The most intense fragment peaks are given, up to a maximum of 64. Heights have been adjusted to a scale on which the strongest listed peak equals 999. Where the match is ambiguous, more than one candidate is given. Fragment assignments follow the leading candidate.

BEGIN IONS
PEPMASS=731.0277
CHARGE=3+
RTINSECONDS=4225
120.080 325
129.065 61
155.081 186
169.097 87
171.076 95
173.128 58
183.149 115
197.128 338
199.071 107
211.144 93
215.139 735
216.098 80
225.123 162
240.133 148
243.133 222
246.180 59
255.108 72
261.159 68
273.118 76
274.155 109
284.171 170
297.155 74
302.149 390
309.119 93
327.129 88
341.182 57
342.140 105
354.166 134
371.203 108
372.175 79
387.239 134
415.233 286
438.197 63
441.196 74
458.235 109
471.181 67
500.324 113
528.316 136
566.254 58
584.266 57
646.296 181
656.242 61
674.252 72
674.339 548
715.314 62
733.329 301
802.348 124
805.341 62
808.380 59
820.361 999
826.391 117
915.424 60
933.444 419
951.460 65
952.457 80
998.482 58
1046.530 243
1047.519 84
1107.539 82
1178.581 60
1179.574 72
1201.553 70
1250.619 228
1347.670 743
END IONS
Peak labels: 120.080: immonium F, 155.081: PG internal, 183.149: IP-CO internal, 211.144: IP internal, 215.139: a2, 216.098: SQ internal, 225.123: b2-H2O, 243.133: b2, 255.108: SQG-H2O internal, 261.159: FL internal, 273.118: SQG internal, 284.171: y2, 302.149: PGF internal, 354.166: b3-H2O, 371.203: y3, 372.175: b3, 415.233: IPGF internal, 441.196: b4-H2O, 458.235: y4, 528.316: PGFLI internal, 646.296: y6, 674.339: y13²⁺, 715.314: y7-H2O, 733.329: y7, 802.348: y8-H2O, 820.361: y8, 826.391: b8-H2O, 933.444: y9, 998.482: b10, 1046.530: y10, 1250.619: y12, 1347.670: y13
Peptide candidates: {"EIESQGSIPGFLISSGMSSHK": "99%"}
PTMs: none
Monoisotopic mass: 2190.0627 Da
Error: -0.6 ppm
Source protein: Transcription initiation factor TFIID subunit 7-like (TAF7L, Q5H9L4)
Position in protein: 290-310
Species: Homo sapiens
Neutral mass: 2190.061 Da
Order not shown by the fragments: E1-I2, S4-I8, G16-M17, H20-K21

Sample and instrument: Taxon: Homo sapiens. The sample: clinical group: histologically normal; time: adult; material: testis; extract: basic reversed-phase peptide fractionation; method: basic reversed-phase fractionation, LTQ Orbitrap Elite; fraction: 22. Protease: trypsin. Fragmented using HCD.